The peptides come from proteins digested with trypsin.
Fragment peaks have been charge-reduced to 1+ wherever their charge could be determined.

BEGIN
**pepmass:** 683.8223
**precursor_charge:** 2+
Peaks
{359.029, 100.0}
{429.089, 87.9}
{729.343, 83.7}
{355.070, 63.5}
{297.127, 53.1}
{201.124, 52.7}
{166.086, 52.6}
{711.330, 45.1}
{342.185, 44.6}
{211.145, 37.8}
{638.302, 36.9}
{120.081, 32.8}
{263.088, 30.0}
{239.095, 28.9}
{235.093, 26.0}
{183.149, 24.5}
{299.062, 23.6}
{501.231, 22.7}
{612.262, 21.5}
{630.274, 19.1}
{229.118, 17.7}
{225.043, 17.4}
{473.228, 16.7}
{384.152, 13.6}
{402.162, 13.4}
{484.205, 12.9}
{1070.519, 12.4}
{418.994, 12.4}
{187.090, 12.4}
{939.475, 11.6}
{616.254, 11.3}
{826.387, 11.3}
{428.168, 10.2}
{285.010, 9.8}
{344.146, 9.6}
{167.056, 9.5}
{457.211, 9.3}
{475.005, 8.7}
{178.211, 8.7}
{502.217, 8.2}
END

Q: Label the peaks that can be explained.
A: 166.09 = y1, 297.13 = y2, 428.17 = y3, 638.30 = y5, 229.12 = b2, 344.15 = b3, 502.22 = b5, 630.27 = b6, 729.34 = b7, 826.39 = b8, 939.48 = b9, 1070.52 = b10, 484.21 = b5-18, 612.26 = b6-18, 711.33 = b7-18, 201.12 = a2, 183.15 = int PI-28, 211.15 = int PI, 235.09 = int MM-28, 263.09 = int MM, 342.19 = int PIM, 402.16 = int DGTQ, 473.23 = int PIMM, 120.08 = immonium F

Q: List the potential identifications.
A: DIDGTQVPIMMF (0.99)

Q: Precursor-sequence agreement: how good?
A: The m/z calculates to 683.8227, so the error is -0.6 ppm.

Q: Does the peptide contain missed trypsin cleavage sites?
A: No missed sites.

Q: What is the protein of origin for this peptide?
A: Translationally-controlled tumor protein homolog (LOC113493123, A0A7E5VEQ7, Trichoplusia ni), residues 151 to 162 (shared; other genes: 2).